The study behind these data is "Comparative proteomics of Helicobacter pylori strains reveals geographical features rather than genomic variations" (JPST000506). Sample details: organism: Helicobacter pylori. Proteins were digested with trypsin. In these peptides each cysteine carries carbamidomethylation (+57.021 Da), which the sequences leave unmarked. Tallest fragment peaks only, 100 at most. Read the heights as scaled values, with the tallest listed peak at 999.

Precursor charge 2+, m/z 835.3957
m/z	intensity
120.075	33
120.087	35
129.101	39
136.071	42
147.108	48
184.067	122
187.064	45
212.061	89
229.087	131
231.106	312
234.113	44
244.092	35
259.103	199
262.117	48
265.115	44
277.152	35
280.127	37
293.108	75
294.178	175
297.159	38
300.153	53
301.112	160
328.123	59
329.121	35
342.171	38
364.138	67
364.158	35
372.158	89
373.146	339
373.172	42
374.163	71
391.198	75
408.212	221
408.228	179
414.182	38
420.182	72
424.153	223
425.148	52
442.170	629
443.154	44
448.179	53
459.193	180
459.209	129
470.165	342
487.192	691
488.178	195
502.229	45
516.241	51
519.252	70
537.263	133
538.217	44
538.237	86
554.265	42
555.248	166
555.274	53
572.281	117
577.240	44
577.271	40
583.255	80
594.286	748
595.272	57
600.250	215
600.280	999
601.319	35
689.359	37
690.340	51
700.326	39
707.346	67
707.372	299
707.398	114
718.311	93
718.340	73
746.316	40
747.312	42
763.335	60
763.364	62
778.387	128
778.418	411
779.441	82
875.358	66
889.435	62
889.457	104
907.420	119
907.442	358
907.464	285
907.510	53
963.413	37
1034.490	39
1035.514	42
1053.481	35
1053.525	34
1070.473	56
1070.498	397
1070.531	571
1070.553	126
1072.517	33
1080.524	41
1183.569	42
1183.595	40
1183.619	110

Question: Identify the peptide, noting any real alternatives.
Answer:
1) [Gln->pyro-Glu]-QFNNLYEALGENFK: 0.99

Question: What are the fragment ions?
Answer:
  129.101 y1-H2O
  244.092 internal EN
  259.103 b2
  262.117 internal FN
  277.152 y2-NH3
  294.178 y2
  300.153 internal LGE
  301.112 internal GEN
  373.146 b3
  391.198 y3-NH3
  408.228 y3
  448.179 internal GENF
  470.165 b4-NH3
  487.192 b4
  519.252 y4-H2O
  537.263 y4
  572.281 a5
  577.271 y5-NH3
  583.255 b5-NH3
  594.286 y5
  600.280 b5
  689.359 y6-H2O
  690.340 y6-NH3
  707.372 y6
  746.316 b6-NH3
  763.335 b6
  778.418 y7
  875.358 b7-NH3
  889.435 y8-H2O
  907.442 y8
  963.413 b8
  1053.481 y9-NH3
  1070.531 y9
  1183.595 y10

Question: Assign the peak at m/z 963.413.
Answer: m/z 963.413 is assigned as b8, that is, the first 8 residues (QFNNLYEA), charge 1+.

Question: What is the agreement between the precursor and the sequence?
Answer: The theoretical value, m/z 835.3965, yields a relative error of -0.9 ppm.

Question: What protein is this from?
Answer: Glutathionylspermidine synthase preATP-grasp family protein (EC574_00215, A0A083YCV7, Helicobacter pylori), residues 144 to 157; it is shared, with other genes numbering 37.